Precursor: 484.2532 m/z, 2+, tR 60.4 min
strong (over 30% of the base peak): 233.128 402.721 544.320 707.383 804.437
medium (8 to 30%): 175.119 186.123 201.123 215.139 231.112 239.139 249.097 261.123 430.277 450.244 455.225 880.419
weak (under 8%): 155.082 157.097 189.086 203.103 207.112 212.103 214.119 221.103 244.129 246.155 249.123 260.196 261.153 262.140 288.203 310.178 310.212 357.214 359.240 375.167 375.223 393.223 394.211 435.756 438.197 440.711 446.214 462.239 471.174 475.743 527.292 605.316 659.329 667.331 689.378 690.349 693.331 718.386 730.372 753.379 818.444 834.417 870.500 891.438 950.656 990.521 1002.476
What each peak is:
ion	m/z
y(1)	175.119
a(2)	233.128
b(2)	261.123
y(2)	288.203
y(3)	359.240
internal-PYN	375.167
y(7)-NH3(2+)	394.211
y(7)(2+)	402.721
y(4)	430.277
precursor-NH3(2+)	475.743
y(5)-NH3	527.292
y(5)	544.320
y(6)	707.383
y(7)	804.437
Plausible peptides:
  YPYNAAIR (prob. 0.99)
Modified residues: none
Molecular formula: C45H66N12O12
Error: -0.5 ppm
Cleavages seen: 7 of 7
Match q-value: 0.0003
Specificity: one end was not made by the enzyme
Residues whose order the peaks leave open: none

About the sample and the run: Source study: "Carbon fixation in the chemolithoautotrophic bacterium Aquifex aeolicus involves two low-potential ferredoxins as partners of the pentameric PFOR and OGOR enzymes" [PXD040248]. The specimen is from Aquifex aeolicus. For digestion, trypsin was used. The measurements used Q Exactive as the mass spectrometer and HCD for fragmentation.